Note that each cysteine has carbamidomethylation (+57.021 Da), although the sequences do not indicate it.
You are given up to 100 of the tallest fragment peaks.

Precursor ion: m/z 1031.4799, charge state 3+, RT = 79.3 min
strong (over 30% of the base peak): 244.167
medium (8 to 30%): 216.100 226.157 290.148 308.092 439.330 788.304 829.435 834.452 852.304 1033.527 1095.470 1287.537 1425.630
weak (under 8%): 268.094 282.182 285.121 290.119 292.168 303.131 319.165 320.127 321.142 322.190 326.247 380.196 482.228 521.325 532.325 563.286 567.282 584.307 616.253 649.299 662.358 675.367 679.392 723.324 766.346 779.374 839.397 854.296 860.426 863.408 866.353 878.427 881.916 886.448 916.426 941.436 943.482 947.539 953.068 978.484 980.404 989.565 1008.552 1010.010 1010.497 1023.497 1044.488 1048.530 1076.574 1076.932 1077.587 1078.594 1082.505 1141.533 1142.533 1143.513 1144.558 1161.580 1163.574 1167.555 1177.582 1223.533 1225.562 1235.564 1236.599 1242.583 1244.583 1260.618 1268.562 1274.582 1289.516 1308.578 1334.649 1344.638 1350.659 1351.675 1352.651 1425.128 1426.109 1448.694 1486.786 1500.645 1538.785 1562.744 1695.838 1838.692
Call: NTSPLAIHIECNPDGSYKPM(ox)QCFGDPK
Estimated probability: 0.99
Formula: C132H202N36O44S3 | Monoisotopic mass: 3091.3838 Da | Cleavages seen: 13 of 26
Fragment assignments: b2 (216.100), y2-H2O (226.157), y2 (244.167), internal-PLA (282.182), b3-H2O (285.121), b3 (303.131), internal-FGD (320.127), internal-AIH (322.190), internal-HIE (380.196), internal-PLAIH (532.325), y5 (563.286), b6-NH3 (567.282), b6 (584.307), y6 (723.324), b8 (834.452), b9 (947.539), y8-H2O (980.404), b10 (1076.574), b10 iso1 (1077.587), b10 iso2 (1078.594), y9 (1095.470), b11 (1236.599), b12 (1350.659), b25++ (1425.128), b14 (1562.744)

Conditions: The study's record names Ixodes scapularis and Oryctolagus cuniculus. Cleaved with trypsin. The peptides were measured on Q Exactive HF.